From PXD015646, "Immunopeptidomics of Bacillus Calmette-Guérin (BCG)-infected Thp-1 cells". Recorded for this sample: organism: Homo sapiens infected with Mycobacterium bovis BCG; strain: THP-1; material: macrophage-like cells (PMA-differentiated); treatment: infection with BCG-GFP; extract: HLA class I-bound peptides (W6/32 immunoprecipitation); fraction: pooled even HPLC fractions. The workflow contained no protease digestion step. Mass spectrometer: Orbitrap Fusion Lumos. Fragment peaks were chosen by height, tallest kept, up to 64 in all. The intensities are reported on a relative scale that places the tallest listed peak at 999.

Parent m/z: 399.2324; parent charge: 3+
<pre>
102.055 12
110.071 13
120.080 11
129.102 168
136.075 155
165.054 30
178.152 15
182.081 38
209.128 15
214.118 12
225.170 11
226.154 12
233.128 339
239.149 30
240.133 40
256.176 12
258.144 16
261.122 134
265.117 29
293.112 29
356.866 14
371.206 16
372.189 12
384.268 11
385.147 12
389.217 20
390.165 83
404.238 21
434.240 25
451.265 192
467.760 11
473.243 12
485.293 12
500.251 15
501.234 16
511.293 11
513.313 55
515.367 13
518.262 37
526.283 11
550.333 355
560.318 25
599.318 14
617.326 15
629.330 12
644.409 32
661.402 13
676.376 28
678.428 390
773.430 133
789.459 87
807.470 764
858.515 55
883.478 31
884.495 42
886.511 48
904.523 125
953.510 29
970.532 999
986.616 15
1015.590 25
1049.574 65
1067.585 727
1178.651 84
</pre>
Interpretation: KPYEKVRIY [secure, 99%]
Mods: none
Elemental formula: C57H90N14O14
Calculated monoisotopic mass: 1194.6761 Da
Explained intensity: 85%
Bond coverage: 7 of 8
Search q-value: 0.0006
Protein match: Krev interaction trapped protein 1 (KRIT1, O00522)
Neutral mass: 1194.675 Da
Residues whose order the peaks leave open: R7-I8
Assignments:
<pre>
102.055 12 "imm(E)"
110.071 13 "?"
120.080 11 "?"
129.102 168 "?"
136.075 155 "imm(Y)"
165.054 30 "?"
178.152 15 "?"
182.081 38 "y1"
209.128 15 "b2-NH3"
214.118 12 "?"
225.170 11 "?"
226.154 12 "b2"
233.128 339 "int(PY-CO)"
239.149 30 "?"
240.133 40 "int(EK-H2O)"
256.176 12 "int(VR)"
258.144 16 "int(EK)"
261.122 134 "int(PY)"
265.117 29 "int(YE-CO)"
293.112 29 "int(YE)"
356.866 14 "?"
371.206 16 "b3-H2O"
372.189 12 "b3-NH3"
384.268 11 "int(KVR)"
385.147 12 "?"
389.217 20 "b3"
390.165 83 "int(PYE)"
404.238 21 "y6^2+"
434.240 25 "y3-NH3"
451.265 192 "y3"
467.760 11 "?"
473.243 12 "?"
485.293 12 "?"
500.251 15 "b4-H2O"
501.234 16 "b4-NH3"
511.293 11 "?"
513.313 55 "int(EKVR)"
515.367 13 "?"
518.262 37 "b4"
526.283 11 "?"
550.333 355 "y4"
560.318 25 "?"
599.318 14 "?"
617.326 15 "int(PYEKV)"
629.330 12 "b5-NH3"
644.409 32 "?"
661.402 13 "y5-NH3"
676.376 28 "?"
678.428 390 "y5"
773.430 133 "int(PYEKVR)"
789.459 87 "y6-H2O"
807.470 764 "y6"
858.515 55 "?"
883.478 31 "?"
884.495 42 "b7-NH3"
886.511 48 "?"
904.523 125 "?"
953.510 29 "y7-NH3"
970.532 999 "y7"
986.616 15 "?"
1015.590 25 "?"
1049.574 65 "y8-H2O"
1067.585 727 "y8"
1178.651 84 "?"
</pre>